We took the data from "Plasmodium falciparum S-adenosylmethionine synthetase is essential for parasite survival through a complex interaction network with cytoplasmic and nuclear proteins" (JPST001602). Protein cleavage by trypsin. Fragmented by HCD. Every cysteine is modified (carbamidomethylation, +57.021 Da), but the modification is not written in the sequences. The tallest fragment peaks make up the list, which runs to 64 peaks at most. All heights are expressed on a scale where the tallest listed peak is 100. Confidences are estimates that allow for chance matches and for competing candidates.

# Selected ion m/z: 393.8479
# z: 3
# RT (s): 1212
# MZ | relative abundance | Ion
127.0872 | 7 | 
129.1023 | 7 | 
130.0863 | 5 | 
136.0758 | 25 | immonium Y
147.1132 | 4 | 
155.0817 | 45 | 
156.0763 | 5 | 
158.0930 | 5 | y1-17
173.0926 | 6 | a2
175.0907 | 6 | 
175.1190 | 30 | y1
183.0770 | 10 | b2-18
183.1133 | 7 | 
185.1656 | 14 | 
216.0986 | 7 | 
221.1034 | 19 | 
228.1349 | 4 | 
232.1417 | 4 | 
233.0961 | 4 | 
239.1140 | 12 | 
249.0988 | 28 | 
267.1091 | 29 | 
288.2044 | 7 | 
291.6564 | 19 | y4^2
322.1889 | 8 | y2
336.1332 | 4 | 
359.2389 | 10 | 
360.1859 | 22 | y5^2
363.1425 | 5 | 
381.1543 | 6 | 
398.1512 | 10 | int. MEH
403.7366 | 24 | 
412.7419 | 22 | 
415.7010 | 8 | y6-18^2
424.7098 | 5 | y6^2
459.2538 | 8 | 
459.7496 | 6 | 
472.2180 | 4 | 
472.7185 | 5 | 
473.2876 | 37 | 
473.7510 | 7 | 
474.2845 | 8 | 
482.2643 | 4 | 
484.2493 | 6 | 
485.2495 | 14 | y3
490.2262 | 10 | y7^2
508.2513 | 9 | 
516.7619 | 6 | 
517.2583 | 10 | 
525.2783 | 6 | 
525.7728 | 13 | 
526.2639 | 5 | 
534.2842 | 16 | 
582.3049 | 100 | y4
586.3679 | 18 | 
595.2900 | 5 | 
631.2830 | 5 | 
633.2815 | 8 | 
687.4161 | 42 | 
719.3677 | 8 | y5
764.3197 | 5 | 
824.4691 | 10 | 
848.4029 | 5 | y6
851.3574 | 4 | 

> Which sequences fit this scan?
EAMEHPYFR
Probability correct: 99%
Probable second peptide in the scan: LNEHTINALR, 3+, precursor 394.22. Ions: b2 228.1349, y2 288.2044, y3 359.2389, y4 473.2876, y5 586.3679, y6 687.4161